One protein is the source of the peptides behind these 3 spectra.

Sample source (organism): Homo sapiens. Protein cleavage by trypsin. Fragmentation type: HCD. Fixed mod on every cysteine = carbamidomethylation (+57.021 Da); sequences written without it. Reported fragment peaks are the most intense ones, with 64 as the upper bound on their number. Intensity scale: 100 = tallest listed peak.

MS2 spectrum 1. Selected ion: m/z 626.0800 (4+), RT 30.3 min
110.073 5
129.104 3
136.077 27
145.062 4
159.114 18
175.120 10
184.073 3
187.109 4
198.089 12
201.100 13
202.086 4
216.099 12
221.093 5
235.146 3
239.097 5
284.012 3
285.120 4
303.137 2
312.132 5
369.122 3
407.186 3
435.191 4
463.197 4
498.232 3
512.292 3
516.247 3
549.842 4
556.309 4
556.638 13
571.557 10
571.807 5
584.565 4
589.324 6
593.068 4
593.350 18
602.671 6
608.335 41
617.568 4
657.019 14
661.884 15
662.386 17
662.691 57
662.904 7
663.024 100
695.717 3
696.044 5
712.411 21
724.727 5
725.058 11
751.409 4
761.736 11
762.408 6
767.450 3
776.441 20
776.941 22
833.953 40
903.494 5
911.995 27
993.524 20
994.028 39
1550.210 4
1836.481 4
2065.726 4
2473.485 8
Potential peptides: {"GGSQSVYGVDQTHSGLPLHHIRR": "almost certain, 99%"}
Peak assignments: 663.024 [y17^3 isotope]; 662.691 [y17^3]; 608.335 [y16^3]; 833.953 [y14^2]; 994.028 [y17^2 isotope]; 911.995 [y16^2]; 136.077 [imm Y]; 776.941 [y13^2 isotope]; 712.411 [y12^2]; 993.524 [y17^2]; 776.441 [y13^2]; 159.114 [int(SV-CO)]; 593.350 [y10^2]; 662.386 [y11^2 isotope]; 661.884 [y11^2]; 216.099 [int(SQ)]; 198.089 [int(SQ-H2O)]; 725.058 [y19^3 isotope]; 175.120 [y1]; 589.324 [y15^3]; 221.093 [int(YG)]; 110.073 [imm H]; 724.727 [y19^3]; 903.494 [y16-NH3^2]; 312.132 [b4-H2O]; 556.309 [y14^3]; 187.109 [int(SV)]; 435.191 [int(YGVD)]; 549.842 [y9^2]; 202.086 [b3]; 145.062 [int(GS)]; 695.717 [y18^3]; 516.247 [b6]; 767.450 [y13-H2O^2]; 498.232 [b6-H2O]; 184.073 [b3-H2O]

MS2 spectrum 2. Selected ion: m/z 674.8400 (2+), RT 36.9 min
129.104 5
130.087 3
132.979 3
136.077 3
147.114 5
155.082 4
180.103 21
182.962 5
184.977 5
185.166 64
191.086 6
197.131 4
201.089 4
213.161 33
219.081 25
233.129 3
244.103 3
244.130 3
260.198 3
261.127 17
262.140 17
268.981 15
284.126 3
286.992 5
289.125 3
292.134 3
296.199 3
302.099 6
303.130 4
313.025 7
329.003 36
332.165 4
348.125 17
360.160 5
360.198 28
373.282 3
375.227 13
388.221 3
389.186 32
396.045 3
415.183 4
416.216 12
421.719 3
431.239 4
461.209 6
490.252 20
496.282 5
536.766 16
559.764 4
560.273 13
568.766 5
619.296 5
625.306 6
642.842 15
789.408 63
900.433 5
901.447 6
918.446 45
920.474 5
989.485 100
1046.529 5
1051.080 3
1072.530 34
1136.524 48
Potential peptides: {"VLM(ox)AEIGEDLDK": "almost certain, 99%"}
Peak assignments: 989.485 [y9]; 185.166 [a2]; 789.408 [y7]; 1136.524 [y10]; 918.446 [y8]; 1072.530 [y10-CH4SO]; 213.161 [b2]; 360.198 [b3]; 219.081 [int(M(ox)A)]; 490.252 [y4]; 261.127 [int(LM(ox))]; 262.140 [y2]; 348.125 [int(M(ox)AE)]; 536.766 [y10-CH4SO^2]; 642.842 [p-CH4SO^2]; 375.227 [y3]; 560.273 [b5]; 191.086 [int(M(ox)A-CO)]; 461.209 [int(LM(ox)AE)]; 302.099 [int(GED)]; 625.306 [y11^2]; 900.433 [y8-H2O]; 619.296 [y5]; 568.766 [y10^2]; 496.282 [b5-CH4SO]; 129.104 [y1-H2O]; 147.114 [y1]; 559.764 [y10-H2O^2]; 415.183 [int(IGED)]; 431.239 [b4]; 201.089 [int(AE)]; 332.165 [int(LM(ox)A)]; 296.199 [b3-CH4SO]; 244.130 [y2-H2O]; 130.087 [y1-NH3]

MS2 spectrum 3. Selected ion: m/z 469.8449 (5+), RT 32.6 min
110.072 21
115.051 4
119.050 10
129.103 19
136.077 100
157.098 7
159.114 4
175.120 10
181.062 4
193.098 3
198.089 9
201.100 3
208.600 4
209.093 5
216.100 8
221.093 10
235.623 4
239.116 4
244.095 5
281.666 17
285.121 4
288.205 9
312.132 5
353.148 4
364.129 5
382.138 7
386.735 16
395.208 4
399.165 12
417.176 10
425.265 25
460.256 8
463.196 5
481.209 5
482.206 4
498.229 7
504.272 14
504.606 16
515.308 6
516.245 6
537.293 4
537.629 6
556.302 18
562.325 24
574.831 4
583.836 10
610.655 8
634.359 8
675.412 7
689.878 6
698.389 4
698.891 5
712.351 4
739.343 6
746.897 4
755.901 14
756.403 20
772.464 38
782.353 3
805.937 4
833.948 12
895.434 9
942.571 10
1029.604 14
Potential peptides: {"GGSQSVYGVDQTHSGLPLHHIR": "almost certain, 99%"}
Peak assignments: 136.077 [imm Y]; 772.464 [y6]; 425.265 [y3]; 562.325 [y4]; 110.072 [imm H]; 756.403 [y13^2 isotope]; 129.103 [int(GV-CO)]; 556.302 [y15^3]; 281.666 [y4^2]; 386.735 [y6^2]; 504.606 [y13^3 isotope]; 755.901 [y13^2]; 1029.604 [y9]; 504.272 [y13^3]; 833.948 [y15^2]; 399.165 [b5-H2O]; 417.176 [b5]; 583.836 [y10^2]; 175.120 [y1]; 221.093 [int(YG)]; 942.571 [y8]; 288.205 [y2]; 198.089 [int(SQ-H2O)]; 216.100 [int(SQ)]; 610.655 [y16^3]; 634.359 [y11^2]; 157.098 [int(GV)]; 498.229 [b6-H2O]; 675.412 [y5]; 537.629 [y14^3 isotope]; 515.308 [y9^2]; 516.245 [b6]; 689.878 [y12-NH3^2]; 244.095 [int(DQ)]; 698.891 [y12^2 isotope]; 312.132 [b4-H2O]; 537.293 [y14^3]; 574.831 [y10-H2O^2]; 239.116 [int(TH)]; 115.051 [b2]; 482.206 [int(DQTH)]; 746.897 [y13-H2O^2]; 395.208 [int(HSGL)]; 698.389 [y12^2]; 193.098 [int(YG-CO)]

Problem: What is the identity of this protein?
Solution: CASP8 and FADD-like apoptosis regulator (CFLAR, O15519).

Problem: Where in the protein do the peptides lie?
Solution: VLMAEIGEDLDK (95-106), GGSQSVYGVDQTHSGLPLHHIR (316-337), GGSQSVYGVDQTHSGLPLHHIRR (316-338).

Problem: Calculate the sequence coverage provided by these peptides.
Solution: Of the 480 residues in the protein, the peptides cover 35, or 7%.